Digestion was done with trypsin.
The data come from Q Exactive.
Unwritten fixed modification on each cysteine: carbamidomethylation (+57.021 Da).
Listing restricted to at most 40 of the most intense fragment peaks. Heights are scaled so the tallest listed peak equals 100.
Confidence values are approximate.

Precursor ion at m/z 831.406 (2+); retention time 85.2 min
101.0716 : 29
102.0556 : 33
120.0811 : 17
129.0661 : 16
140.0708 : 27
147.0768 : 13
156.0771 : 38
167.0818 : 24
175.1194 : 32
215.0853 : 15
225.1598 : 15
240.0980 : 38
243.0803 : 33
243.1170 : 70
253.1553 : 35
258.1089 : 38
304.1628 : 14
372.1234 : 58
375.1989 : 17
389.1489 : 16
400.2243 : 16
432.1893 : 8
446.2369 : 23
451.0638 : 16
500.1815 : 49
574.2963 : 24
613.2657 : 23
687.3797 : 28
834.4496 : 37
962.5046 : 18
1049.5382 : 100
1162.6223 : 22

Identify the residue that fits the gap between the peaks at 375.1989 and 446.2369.
Subtraction gives 71.0380, which matches the residue mass of alanine (A) (71.0371).

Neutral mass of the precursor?
In daltons, 1660.797, from (m/z − 1.00728) × 2.

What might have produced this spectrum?
1. (-17.03)-QMEQISQFLQAAER (confidence 0.99)

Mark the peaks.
[(175.1194, "y1+"), (304.1628, "y2+"), (375.1989, "y3+"), (446.2369, "y4+"), (574.2963, "y5+"), (687.3797, "y6+"), (834.4496, "y7+"), (962.5046, "y8+"), (1049.5382, "y9+"), (1162.6223, "y10+"), (243.0803, "b2+"), (372.1234, "b3+"), (500.1815, "b4+"), (613.2657, "b5+"), (215.0853, "a2+"), (240.0980, "EQ-H2O internal"), (258.1089, "EQ internal"), (389.1489, "MEQ internal"), (101.0716, "imm Q"), (102.0556, "imm E"), (120.0811, "imm F")]

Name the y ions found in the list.
y1, y2, y3, y4, y5, y6, y7, y8, y9 and y10.